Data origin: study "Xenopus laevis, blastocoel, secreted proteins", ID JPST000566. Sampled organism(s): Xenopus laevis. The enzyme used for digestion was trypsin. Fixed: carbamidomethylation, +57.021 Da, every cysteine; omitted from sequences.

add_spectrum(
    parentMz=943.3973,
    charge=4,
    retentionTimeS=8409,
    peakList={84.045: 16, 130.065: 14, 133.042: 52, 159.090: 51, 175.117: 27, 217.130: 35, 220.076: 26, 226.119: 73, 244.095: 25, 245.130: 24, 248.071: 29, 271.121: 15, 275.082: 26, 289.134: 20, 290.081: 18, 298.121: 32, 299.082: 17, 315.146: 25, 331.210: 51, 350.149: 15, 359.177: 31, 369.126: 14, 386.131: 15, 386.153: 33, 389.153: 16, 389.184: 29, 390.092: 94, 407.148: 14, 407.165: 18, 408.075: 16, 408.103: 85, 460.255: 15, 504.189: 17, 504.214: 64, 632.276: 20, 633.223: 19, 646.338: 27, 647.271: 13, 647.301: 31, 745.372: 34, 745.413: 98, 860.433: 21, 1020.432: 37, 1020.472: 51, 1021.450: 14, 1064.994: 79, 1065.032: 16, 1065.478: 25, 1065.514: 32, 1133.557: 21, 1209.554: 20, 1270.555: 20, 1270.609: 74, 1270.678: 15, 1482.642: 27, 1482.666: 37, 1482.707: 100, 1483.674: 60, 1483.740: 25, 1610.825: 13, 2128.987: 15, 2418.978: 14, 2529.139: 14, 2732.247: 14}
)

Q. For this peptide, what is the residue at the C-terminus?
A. R, that is, arginine.

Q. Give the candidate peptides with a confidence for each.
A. CSCPQYDQWQCEPFNCKPDHICDVWEGVR
Match probability: 99%
Other possibilities: none close

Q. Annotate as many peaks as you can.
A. 84.045 = Imm-E-H2O; 133.042 = a1+; 159.090 = Imm-W; 175.117 = y1+; 220.076 = a2+; 226.119 = PQ internal; 244.095 = DQ internal; 245.130 = PF internal; 248.071 = b2+; 275.082 = NC internal; 289.134 = CK internal; 290.081 = CE internal; 315.146 = QW internal; 331.210 = y3+; 350.149 = PDH internal; 359.177 = PFN internal; 386.153 = CPQ internal; 389.153 = ICD internal; 389.184 = PQY internal; 390.092 = b3-H2O+; 407.165 = QYD internal; 408.103 = b3+; 460.255 = y4+; 504.214 = PQYD internal; 632.276 = PQYDQ internal; 633.223 = b5+; 646.338 = y5+; 647.301 = PFNCK internal; 745.413 = y6+; 860.433 = y7+; 1020.472 = y8+; 1064.994 = y17++; 1065.478 = y17++ 13C; 1065.514 = y17++ 13C; 1133.557 = y9+; 1209.554 = y19++; 1270.609 = y10+; 1482.666 = y12+; 1483.674 = y12+ 13C; 1610.825 = y13+; 2128.987 = y17+; 2529.139 = y20-NH3+; 2732.247 = y21+

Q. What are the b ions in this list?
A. b2, b3 and b5.

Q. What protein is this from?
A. IgGFc-binding protein (muc5acl.S, A0A8J0T7Q9), residues 1905 to 1933 (not unique: other genes encoding it, 1).

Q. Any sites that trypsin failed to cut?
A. No missed cleavages.

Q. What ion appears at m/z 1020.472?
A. m/z 1020.472 corresponds to y8+, i.e. the last 8 residues (CDVWEGVR), charge 1+.